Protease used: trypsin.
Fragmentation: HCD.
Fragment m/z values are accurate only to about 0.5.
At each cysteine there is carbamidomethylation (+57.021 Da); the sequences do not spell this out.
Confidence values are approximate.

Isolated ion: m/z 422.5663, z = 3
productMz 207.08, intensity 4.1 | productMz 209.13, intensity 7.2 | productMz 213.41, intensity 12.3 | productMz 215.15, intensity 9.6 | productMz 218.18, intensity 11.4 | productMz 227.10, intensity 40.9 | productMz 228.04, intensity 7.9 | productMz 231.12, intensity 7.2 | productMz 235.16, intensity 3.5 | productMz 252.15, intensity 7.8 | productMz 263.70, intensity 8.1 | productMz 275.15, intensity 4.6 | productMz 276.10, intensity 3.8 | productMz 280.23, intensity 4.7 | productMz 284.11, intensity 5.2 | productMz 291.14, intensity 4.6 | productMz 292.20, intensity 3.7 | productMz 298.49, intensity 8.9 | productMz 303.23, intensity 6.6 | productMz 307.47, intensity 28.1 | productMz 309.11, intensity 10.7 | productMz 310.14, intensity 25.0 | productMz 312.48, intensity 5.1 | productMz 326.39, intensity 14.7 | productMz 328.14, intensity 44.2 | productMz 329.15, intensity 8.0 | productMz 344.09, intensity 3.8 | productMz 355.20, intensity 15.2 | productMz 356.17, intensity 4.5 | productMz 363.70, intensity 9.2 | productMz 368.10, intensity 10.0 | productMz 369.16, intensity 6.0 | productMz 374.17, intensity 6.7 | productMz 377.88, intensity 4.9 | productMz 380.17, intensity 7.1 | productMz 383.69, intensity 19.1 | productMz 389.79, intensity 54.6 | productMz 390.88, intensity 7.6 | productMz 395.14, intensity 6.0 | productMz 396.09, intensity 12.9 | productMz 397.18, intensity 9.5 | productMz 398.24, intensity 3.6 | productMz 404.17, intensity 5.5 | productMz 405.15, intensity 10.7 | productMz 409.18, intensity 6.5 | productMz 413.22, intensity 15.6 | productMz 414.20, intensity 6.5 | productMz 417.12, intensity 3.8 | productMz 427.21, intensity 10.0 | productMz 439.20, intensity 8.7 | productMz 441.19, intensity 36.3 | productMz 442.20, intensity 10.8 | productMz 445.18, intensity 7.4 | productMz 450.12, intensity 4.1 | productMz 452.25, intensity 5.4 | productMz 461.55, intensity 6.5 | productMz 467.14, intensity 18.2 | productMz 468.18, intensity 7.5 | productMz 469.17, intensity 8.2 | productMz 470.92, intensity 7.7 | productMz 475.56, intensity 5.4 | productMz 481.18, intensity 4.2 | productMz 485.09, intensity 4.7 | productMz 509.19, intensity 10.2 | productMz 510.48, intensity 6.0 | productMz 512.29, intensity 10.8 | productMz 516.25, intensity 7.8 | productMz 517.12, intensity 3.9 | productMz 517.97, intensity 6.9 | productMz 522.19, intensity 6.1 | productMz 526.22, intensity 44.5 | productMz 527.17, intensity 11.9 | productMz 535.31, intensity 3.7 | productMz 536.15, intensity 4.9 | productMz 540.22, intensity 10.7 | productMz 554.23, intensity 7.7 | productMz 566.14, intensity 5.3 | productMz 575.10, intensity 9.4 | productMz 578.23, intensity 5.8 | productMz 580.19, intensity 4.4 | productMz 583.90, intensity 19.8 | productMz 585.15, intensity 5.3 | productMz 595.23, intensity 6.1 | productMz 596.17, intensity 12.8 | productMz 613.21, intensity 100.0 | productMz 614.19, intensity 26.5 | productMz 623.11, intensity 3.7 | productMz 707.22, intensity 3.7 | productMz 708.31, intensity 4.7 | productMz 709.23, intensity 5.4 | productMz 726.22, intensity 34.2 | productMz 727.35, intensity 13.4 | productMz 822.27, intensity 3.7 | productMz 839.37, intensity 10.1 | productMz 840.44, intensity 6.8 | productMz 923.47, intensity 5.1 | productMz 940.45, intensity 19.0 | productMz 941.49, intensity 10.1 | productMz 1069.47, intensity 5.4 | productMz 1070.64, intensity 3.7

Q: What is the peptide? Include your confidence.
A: VPETLLSGNHAK
Posterior probability: 99%

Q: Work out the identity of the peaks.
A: y2 218.18, y5 2+ 263.70, y3 355.20, y3 iso1 356.17, y7 2+ 363.70, y11 3+ 389.79, b4-H2O 409.18, b4 427.21, y4 469.17, y5-NH3 509.19, a5 512.29, y5 526.22, y5 iso1 527.17, y10 2+ 535.31, b5 540.22, y11 2+ 583.90, y6 613.21, y6 iso1 614.19, y7 726.22, y7 iso1 727.35, y8 839.37, y8 iso1 840.44, y9 940.45, y9 iso1 941.49, y10 1069.47, y10 iso1 1070.64

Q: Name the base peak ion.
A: The ion y6 gives the peak at m/z 613.21; it corresponds to the last 6 residues (SGNHAK), charge 1+.

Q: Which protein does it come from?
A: tRNA (guanine-N(1)-)-methyltransferase (trmD, O31741), residues 192 to 203.

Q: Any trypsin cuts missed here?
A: Zero missed sites.

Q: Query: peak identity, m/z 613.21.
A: The signal at m/z 613.21 corresponds to y6, namely the last 6 residues (SGNHAK), charge 1+.